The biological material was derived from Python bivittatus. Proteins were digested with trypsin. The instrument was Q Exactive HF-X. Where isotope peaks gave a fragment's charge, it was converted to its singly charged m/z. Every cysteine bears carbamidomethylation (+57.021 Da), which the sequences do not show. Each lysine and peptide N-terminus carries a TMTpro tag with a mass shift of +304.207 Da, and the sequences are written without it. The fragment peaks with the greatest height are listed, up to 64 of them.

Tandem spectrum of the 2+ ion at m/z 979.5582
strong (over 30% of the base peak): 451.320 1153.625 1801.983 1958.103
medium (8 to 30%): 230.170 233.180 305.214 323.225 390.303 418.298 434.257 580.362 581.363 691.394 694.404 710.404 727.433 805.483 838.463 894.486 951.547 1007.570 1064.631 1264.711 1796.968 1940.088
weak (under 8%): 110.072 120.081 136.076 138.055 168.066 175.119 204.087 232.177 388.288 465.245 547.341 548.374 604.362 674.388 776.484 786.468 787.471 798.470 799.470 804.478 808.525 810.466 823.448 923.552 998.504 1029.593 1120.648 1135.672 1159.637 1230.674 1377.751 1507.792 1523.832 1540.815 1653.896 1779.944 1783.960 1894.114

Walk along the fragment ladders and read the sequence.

Precursor record: m/z 979.5582 | charge 2+ | neutral mass 1957.102 Da.

y series | from C-terminus | start H2O + H+ (19.018):
y1 451.320: +432.302 = K(+304.21)
y2 580.362: +129.042 = E
y3 694.404: +114.042 = N
y4 823.448: +129.044 = E
y5 894.486: +71.038 = A
y6 1007.570: +113.084 = L/I
y7 1120.648: +113.078 = L/I
y9 1377.751: +257.103 = a gap (could be A + W, or C(+57.02) + P, or E + Q, in either order)
y10 1540.815: +163.064 = Y
Gap between the last y ion and the whole peptide (MH+): 417.29 = L/I with the terminal +304.21

b ladder, starting at 1.007 for a proton, read from the N-terminus:
b1 418.298: +417.291 = L/I with the terminal +304.21
b2 581.363: +163.065 = Y
b3 710.404: +129.041 = E
b4 838.463: +128.059 = Q
b5 951.547: +113.084 = L/I
b6 1064.631: +113.084 = L/I
b7 1135.672: +71.041 = A
b8 1264.711: +129.039 = E
b10 1507.792: +243.081 = a gap (could be D + Q, or E + N, or G + W, in either order)
From the end of the b ladder to the whole peptide (MH+, less water): 432.31 = K(+304.21)

Matched peptide: LYEQIIAENEK. Calculated mass: 1957.102 Da. These steps cannot tell L from I.

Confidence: confident
Fragment assignments: 136.076 (immonium Y) | 305.214 (intact tag) | 390.303 (a1) | 418.298 (b1) | 451.320 (y1) | 580.362 (y2) | 581.363 (b2) | 694.404 (y3) | 710.404 (b3) | 810.466 (a4) | 823.448 (y4) | 838.463 (b4) | 894.486 (y5) | 923.552 (a5) | 951.547 (b5) | 1007.570 (y6) | 1064.631 (b6) | 1120.648 (y7) | 1135.672 (b7) | 1264.711 (b8) | 1377.751 (y9) | 1507.792 (b10) | 1540.815 (y10) | 1958.103 (prec)